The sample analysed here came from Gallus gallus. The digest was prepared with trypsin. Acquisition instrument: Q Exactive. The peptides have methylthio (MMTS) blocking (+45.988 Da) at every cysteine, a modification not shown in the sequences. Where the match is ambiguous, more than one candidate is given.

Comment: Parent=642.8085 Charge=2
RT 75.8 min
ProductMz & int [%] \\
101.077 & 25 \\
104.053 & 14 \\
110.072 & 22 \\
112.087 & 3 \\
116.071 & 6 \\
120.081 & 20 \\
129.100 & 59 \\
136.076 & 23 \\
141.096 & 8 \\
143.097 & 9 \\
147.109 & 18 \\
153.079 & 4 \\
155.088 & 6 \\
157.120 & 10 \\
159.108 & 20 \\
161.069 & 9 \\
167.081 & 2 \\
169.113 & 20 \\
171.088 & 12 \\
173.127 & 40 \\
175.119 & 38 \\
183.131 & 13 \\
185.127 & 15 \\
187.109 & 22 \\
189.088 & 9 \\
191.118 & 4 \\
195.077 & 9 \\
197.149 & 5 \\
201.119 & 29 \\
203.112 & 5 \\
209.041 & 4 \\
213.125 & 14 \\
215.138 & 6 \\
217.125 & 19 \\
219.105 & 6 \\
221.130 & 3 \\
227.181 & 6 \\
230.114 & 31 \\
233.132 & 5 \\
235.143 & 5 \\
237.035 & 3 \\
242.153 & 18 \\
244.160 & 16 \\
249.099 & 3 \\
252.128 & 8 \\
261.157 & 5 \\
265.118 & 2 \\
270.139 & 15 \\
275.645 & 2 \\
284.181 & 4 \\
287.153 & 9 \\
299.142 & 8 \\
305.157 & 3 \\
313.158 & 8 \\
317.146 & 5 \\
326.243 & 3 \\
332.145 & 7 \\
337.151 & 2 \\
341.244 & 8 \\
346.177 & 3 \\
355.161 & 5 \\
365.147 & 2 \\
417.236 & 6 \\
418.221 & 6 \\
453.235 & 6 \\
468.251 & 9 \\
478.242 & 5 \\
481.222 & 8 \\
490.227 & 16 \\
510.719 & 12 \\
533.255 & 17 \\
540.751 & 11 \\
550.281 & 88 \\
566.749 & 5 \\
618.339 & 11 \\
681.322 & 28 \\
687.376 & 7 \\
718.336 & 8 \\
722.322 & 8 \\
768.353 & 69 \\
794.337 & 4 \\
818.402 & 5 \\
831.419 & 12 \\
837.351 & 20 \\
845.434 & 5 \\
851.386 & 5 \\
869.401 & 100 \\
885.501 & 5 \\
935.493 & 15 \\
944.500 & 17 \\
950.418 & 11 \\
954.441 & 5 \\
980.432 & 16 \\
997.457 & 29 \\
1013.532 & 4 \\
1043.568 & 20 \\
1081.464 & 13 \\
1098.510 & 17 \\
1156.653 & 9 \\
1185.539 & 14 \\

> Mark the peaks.
869.401 is y7, 550.281 is y4, 768.353 is y6, 175.119 is y1, 997.457 is y8, 681.322 is y5, 187.109 is b2, 120.081 is Imm-F, 533.255 is y4-NH3, 1098.510 is y9, 980.432 is y8-NH3, 490.227 is y8-H2O++, 104.053 is Imm-M, 1185.539 is y10, 540.751 is y9-H2O++, 851.386 is y7-H2O, 317.146 is int. STQ, 112.087 is Imm-R-NH3

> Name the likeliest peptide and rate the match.
#1 VSTQTSMPMFR (0.99)
Probably co-isolated: KLVIIEGDLER, charge 2, m/z 642.88; its peaks: 718.336 is y6, 831.419 is y7, 944.500 is y8, 1043.568 is y9, 1156.653 is y10